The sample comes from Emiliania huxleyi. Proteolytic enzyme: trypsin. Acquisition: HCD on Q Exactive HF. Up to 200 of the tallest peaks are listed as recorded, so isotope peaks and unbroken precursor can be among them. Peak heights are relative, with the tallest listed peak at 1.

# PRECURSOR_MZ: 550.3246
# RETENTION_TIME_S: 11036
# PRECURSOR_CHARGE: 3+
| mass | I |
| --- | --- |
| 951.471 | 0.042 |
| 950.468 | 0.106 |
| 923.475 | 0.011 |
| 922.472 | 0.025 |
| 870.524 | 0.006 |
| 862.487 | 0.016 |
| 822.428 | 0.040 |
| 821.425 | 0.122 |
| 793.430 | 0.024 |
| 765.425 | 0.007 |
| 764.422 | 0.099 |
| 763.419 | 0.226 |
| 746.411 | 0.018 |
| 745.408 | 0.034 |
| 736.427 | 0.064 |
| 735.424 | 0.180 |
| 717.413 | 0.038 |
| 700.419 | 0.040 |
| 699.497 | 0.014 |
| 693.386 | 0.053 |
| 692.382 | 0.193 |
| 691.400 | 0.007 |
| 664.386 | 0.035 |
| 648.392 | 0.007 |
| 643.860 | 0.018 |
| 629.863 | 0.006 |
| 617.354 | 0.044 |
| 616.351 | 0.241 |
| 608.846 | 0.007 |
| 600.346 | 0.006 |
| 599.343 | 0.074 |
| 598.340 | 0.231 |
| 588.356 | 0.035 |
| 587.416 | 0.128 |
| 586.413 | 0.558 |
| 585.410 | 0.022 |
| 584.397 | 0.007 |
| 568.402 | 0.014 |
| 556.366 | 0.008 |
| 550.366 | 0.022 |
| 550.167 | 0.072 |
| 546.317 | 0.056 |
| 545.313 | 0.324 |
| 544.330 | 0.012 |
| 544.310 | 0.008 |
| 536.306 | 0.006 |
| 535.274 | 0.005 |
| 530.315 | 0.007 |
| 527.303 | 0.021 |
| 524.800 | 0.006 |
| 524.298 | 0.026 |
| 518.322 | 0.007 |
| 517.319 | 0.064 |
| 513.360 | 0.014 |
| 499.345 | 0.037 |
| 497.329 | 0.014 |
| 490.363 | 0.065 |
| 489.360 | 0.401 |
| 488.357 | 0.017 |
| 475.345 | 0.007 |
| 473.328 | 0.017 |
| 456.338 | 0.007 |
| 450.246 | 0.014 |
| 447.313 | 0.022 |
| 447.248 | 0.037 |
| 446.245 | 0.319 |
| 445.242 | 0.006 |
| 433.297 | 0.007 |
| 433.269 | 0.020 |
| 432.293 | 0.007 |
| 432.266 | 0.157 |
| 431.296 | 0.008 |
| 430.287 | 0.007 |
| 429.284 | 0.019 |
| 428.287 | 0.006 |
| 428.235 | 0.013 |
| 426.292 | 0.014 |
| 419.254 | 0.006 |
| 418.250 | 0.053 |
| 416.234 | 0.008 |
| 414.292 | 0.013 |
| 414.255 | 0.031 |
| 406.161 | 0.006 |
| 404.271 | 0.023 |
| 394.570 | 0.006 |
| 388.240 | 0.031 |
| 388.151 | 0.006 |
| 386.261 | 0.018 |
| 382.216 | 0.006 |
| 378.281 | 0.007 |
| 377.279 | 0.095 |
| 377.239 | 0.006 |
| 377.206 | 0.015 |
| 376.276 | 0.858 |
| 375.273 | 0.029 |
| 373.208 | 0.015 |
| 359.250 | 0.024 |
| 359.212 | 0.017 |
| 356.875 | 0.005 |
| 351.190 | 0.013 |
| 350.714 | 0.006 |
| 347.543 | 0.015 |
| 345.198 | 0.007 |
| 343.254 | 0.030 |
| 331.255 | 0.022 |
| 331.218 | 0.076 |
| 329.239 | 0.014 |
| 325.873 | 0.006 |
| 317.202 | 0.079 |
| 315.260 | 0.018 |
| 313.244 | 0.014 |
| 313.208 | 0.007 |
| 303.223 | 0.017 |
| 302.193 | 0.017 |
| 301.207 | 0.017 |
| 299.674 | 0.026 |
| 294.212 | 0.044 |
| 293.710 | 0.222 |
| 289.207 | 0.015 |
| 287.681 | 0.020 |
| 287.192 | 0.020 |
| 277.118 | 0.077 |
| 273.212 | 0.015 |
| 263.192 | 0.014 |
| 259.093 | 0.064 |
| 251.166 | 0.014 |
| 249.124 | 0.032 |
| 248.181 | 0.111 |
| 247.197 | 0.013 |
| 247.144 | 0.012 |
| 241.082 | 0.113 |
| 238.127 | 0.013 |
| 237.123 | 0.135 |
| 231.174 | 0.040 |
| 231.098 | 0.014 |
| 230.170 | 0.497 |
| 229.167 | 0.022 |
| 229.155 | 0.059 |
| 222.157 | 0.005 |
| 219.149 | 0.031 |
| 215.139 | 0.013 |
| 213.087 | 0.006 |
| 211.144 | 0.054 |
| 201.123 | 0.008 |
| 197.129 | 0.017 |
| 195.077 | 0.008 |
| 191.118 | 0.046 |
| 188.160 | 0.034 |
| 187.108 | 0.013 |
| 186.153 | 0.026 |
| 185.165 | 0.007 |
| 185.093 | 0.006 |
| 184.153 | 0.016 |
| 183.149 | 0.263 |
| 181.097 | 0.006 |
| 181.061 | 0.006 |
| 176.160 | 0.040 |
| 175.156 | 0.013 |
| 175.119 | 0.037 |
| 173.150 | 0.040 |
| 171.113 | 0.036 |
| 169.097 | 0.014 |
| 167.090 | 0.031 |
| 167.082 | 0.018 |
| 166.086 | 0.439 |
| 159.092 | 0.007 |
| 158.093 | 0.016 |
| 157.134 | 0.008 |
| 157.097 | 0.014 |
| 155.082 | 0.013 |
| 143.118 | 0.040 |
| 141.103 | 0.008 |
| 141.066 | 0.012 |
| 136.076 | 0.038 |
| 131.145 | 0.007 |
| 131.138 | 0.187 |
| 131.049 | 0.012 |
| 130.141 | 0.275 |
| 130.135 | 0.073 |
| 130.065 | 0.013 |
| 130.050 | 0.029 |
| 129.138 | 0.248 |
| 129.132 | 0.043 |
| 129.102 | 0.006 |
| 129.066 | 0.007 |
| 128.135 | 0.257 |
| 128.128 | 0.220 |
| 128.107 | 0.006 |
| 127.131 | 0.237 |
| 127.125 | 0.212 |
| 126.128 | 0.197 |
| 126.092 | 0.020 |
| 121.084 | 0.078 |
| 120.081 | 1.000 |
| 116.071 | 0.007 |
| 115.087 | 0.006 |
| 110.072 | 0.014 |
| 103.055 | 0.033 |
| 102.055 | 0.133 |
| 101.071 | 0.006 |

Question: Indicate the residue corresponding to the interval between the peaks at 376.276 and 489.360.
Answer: The distance between the peaks is 113.084, which fits the residue mass of leucine or isoleucine (L/I), 113.084.

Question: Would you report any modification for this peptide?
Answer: Yes, it bears a TMT 6/10/11-plex tag on the N-terminus and a TMT 6/10/11-plex tag on K10.

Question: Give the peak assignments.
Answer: 102.055 is Imm-E | 120.081 is Imm-F | 121.084 is Imm-F isotope | 126.128 is reporter ion | 127.125 is reporter ion | 127.131 is reporter ion | 128.128 is reporter ion | 128.135 is reporter ion | 129.132 is reporter ion | 129.138 is reporter ion | 130.135 is reporter ion | 130.141 is reporter ion | 131.138 is reporter ion | 131.145 is reporter ion | 183.149 is int LP-CO | 184.153 is int LP-CO isotope | 211.144 is int LP | 219.149 is int VF-CO | 230.170 is cleaved tag | 231.098 is int EE-CO | 231.174 is cleaved tag isotope | 241.082 is int EE-H2O | 247.144 is int VF | 249.124 is int FE-CO | 259.093 is int EE | 277.118 is int FE | 289.207 is a1 | 293.710 is y3^2+ | 294.212 is y3^2+ isotope | 317.202 is b1 | 359.250 is y1-NH3 | 376.276 is y1 | 377.279 is y1 isotope | 378.281 is y1 2nd isotope | 388.151 is int FEE-H2O | 406.161 is int FEE | 418.250 is a2 | 419.254 is a2 isotope | 428.235 is b2-H2O | 446.245 is b2 | 447.248 is b2 isotope | 489.360 is y2 | 490.363 is y2 isotope | 517.319 is a3 | 518.322 is a3 isotope | 527.303 is b3-H2O | 545.313 is b3 | 546.317 is b3 isotope | 568.402 is y3-H2O | 586.413 is y3 | 587.416 is y3 isotope | 664.386 is a4 | 692.382 is b4 | 693.386 is b4 isotope | 699.497 is y4 | 793.430 is a5 | 821.425 is b5 | 822.428 is b5 isotope | 922.472 is a6 | 923.475 is a6 isotope | 950.468 is b6 | 951.471 is b6 isotope

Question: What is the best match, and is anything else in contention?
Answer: (tmt)-SEVFEELPLK(tmt), very high